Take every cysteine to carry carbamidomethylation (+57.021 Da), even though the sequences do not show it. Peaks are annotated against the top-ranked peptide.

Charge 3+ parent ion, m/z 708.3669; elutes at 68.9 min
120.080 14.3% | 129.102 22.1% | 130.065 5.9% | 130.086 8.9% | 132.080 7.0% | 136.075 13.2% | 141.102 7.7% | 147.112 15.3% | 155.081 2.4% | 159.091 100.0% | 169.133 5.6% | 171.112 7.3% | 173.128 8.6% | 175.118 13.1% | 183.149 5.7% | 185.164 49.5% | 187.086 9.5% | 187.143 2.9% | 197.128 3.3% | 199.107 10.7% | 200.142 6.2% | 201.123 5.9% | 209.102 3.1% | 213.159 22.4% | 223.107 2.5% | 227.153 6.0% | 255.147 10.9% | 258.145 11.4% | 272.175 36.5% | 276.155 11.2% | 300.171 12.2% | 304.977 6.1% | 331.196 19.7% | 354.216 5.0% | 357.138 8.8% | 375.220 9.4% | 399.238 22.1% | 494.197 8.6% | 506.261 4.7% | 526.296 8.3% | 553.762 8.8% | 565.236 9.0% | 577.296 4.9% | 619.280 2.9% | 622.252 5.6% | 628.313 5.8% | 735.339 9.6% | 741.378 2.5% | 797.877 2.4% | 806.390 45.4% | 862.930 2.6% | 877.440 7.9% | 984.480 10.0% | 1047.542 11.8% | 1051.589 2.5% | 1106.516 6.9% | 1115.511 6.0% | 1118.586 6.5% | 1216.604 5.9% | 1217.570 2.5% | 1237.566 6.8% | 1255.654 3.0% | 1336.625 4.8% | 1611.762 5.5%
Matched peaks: 129.102 y1-H2O, 130.065 y2-NH3^2, 130.086 y1-NH3, 147.112 y1, 155.081 internal-PG, 159.091 imm(W), 171.112 internal-GI, 185.164 a2, 209.102 internal-HA, 213.159 b2, 258.145 y2-H2O, 272.175 internal-LW-CO, 276.155 y2, 300.171 internal-LW, 357.138 internal-PGSD, 375.220 y3, 399.238 b3, 494.197 internal-PGSDH, 506.261 y4, 565.236 internal-PGSDHA, 577.296 y5, 628.313 y12^2, 797.877 y16-NH3^2, 806.390 y16^2, 862.930 y17^2, 877.440 y8, 1047.542 y10, 1118.586 y11, 1255.654 y12, 1611.762 y16
Candidate peptides: {"VLWIPGSDHAGIATQAMVEK": "99%"}
Calculated mass: 2122.0881 Da
Share of listed intensity explained: 65%
Backbone bonds with an ion: 12 of 19
Protein match: Valine--tRNA ligase, mitochondrial (Vars2, Q3U2A8)
Protein's organism: Mus musculus
Stretches of unproven order: V1-L2, P5-D8, G11-I12, A13-Q15

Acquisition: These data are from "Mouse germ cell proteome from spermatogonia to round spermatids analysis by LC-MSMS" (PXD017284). Species sampled: Mus musculus. Sample details: material: male germ cells; fraction: fraction 4. Proteolysis: trypsin. Mass spectrometer Q Exactive HF, fragmentation HCD.